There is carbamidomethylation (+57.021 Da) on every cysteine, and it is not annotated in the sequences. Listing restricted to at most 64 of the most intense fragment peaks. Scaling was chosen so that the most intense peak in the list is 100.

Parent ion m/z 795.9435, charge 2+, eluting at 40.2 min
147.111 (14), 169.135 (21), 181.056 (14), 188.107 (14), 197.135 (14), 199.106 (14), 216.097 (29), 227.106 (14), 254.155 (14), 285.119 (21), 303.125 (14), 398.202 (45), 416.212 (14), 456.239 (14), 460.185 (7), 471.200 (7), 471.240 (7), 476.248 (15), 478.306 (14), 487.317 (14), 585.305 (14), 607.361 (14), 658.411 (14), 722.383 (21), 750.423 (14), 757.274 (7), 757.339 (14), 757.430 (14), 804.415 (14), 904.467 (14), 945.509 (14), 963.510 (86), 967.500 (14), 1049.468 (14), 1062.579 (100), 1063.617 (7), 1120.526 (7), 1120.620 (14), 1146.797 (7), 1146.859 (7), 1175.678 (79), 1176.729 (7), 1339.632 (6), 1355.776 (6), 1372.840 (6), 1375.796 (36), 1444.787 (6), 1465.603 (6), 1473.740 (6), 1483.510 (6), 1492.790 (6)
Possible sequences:
  SQSILVQLDEFLAK 0.99
Mods: none
Molecular formula: C72H119N17O23
Precursor error: +3.8 ppm
Cleavages seen: 8 of 13
Order taken from the database: S1-Q2, Q7-L8, D9-E10, F11-A13
Matched peaks: 147.111 y1, 478.306 y4, 722.383 y6, 963.510 y8, 1062.579 y9, 1175.678 y10, 1375.796 y12, 216.097 b2, 303.125 b3, 416.212 b4, 1444.787 b13, 945.509 y8-H2O, 285.119 b3-H2O, 398.202 b4-H2O, 967.500 b9-NH3, 188.107 a2

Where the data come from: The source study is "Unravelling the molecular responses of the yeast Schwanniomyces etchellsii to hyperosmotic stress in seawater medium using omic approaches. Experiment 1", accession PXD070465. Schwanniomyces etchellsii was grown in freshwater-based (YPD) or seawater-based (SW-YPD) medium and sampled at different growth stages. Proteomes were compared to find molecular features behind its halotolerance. The protease here was trypsin. Measured on TripleTOF 6600+.